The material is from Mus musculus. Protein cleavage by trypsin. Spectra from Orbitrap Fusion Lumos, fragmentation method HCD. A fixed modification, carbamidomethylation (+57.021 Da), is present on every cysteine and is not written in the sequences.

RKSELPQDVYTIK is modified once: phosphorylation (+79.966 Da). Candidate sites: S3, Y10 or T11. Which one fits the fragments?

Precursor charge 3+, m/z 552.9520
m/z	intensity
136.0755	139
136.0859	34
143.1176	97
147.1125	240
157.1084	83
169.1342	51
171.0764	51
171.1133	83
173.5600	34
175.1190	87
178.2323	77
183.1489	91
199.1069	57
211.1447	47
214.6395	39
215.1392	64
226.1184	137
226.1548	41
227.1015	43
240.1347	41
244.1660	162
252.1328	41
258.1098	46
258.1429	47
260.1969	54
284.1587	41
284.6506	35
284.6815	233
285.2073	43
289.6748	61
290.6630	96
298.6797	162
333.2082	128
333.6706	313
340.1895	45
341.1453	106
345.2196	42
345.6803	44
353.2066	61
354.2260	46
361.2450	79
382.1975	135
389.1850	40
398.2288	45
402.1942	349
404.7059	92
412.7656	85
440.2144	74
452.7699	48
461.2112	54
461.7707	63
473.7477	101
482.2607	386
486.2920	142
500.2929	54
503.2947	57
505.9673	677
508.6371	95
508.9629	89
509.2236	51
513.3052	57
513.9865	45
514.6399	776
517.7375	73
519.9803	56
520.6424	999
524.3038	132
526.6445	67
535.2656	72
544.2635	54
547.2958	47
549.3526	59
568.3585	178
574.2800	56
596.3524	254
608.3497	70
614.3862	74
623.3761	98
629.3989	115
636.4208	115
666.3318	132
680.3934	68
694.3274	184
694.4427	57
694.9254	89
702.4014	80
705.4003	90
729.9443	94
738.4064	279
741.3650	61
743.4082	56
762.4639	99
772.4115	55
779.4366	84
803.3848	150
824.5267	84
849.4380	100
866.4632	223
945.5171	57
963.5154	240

Ion evidence (y8++ at 482.2607, y6 at 738.4064 and y8 at 963.5154) fits S3, not Y10. For y8++ at 482.2607, y6 at 738.4064 and y8 at 963.5154, S3 gives a match and placement on T11 gives none. The modification is assigned to S3: RKS(+79.97)ELPQDVYTIK.

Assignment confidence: 99%
Assigned peaks:
ion	m/z
immonium Y	136.0755
y1	147.1125
y2	260.1969
b5-H3PO4++	298.6797
int ELP	340.1895
int PQD	341.1453
b3-H3PO4	354.2260
y3	361.2450
int PQDV	440.2144
y8-NH3++	473.7477
y8++	482.2607
b8-NH3++	509.2236
b8++	517.7375
y4	524.3038
b5-H3PO4	596.3524
y5	623.3761
a5	666.3318
b5	694.3274
y6	738.4064
y7-NH3	849.4380
y7	866.4632
y8	963.5154